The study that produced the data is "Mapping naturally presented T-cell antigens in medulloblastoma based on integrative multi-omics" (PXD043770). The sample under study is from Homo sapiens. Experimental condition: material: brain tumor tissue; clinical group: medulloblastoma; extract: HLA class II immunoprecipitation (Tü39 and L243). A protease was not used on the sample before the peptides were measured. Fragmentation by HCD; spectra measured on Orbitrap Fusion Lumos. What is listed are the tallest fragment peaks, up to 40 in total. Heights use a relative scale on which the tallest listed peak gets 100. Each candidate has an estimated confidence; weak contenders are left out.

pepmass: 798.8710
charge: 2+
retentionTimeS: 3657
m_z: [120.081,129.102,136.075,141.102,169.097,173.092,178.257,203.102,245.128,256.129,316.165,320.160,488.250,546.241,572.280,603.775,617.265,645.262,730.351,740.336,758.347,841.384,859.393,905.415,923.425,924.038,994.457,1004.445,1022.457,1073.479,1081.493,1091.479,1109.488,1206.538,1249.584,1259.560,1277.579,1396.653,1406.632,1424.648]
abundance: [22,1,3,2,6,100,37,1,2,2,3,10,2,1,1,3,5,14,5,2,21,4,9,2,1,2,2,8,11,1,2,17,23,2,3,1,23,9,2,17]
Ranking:
  ADGTYHITYSPAFPG (99%)
Matched intensity: 88%; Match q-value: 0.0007; From protein: Filamin-C (FLNC, Q14315); Location: 1208-1222; Organism: Homo sapiens; Measured neutral mass: 1595.727 Da
Assigned peaks: 120.081 (imm(F)), 136.075 (imm(Y)), 141.102 (internal PA-CO), 169.097 (internal PA), 173.092 (y2), 245.128 (internal FP), 256.129 (internal SPA), 316.165 (internal PAF), 320.160 (y3), 488.250 (y5), 546.241 (b10-H2O²⁺), 603.775 (b11²⁺), 617.265 (a6), 645.262 (b6), 730.351 (a7), 740.336 (b7-H2O), 758.347 (b7), 841.384 (b8-H2O), 859.393 (b8), 994.457 (a9), 1004.445 (b9-H2O), 1022.457 (b9), 1081.493 (a10), 1091.479 (b10-H2O), 1109.488 (b10), 1206.538 (b11), 1249.584 (a12), 1259.560 (b12-H2O), 1277.579 (b12), 1396.653 (a13), 1406.632 (b13-H2O), 1424.648 (b13)